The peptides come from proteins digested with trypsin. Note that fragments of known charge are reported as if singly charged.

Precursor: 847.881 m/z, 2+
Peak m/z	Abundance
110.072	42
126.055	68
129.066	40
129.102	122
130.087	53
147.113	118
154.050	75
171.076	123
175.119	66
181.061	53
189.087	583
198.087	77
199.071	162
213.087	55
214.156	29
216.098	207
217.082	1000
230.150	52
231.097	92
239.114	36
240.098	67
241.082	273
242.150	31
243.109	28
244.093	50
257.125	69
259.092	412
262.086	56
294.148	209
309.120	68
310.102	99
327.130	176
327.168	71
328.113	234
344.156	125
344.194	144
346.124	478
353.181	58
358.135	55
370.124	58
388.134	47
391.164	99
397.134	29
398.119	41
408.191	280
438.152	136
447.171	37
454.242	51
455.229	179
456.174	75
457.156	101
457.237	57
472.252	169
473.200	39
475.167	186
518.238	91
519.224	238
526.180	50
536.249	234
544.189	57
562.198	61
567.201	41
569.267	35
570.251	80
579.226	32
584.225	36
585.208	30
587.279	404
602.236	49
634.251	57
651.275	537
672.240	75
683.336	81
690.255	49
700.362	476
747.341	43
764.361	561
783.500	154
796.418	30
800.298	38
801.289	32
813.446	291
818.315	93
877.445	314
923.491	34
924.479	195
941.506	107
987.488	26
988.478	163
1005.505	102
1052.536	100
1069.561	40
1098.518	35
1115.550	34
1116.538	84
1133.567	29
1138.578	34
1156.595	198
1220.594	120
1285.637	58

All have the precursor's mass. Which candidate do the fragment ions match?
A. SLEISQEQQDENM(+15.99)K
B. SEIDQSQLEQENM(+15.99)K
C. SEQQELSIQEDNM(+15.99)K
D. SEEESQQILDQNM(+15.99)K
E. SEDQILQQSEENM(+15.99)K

D, that is, SEEESQQILDQNM(+15.99)K. Matched b and y ions stand at 4 for A, 5 for B, 6 for C, 16 for D and 4 for E.

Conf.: confident, 99%
Fragment annotation:
  147.11 y1
  294.15 y2
  408.19 y3
  536.25 y4
  651.28 y5
  764.36 y6
  877.45 y7
  1005.51 y8
  1133.57 y9
  1220.59 y10
  217.08 b2
  346.12 b3
  475.17 b4
  562.20 b5
  690.26 b6
  818.32 b7
  129.10 y1-H2O
  130.09 y1-NH3
  230.15 y2-CH4SO
  344.19 y3-CH4SO
  391.16 y3-NH3
  472.25 y4-CH4SO
  518.24 y4-H2O
  519.22 y4-NH3
  587.28 y5-CH4SO
  634.25 y5-NH3
  700.36 y6-CH4SO
  747.34 y6-NH3
  813.45 y7-CH4SO
  941.51 y8-CH4SO
  987.49 y8-H2O
  988.48 y8-NH3
  1069.56 y9-CH4SO
  1115.55 y9-H2O
  1116.54 y9-NH3
  1156.60 y10-CH4SO
  1285.64 y11-CH4SO
  199.07 b2-H2O
  328.11 b3-H2O
  457.16 b4-H2O
  544.19 b5-H2O
  672.24 b6-H2O
  800.30 b7-H2O
  801.29 b7-NH3
  189.09 a2
  447.17 a4
  198.09 internal SQ-H2O
  214.16 internal QI-CO
  216.10 internal SQ
  231.10 internal EE-CO
  241.08 internal EE-H2O
  242.15 internal QI
  243.11 internal QN
  244.09 internal DQ
  257.13 internal QQ
  259.09 internal EE
  262.09 internal NM(+15.99)
  344.16 internal SQQ
  358.14 internal DQN
  370.12 internal EEE-H2O
  388.13 internal EEE
  457.24 internal SQQI
  473.20 internal ESQQ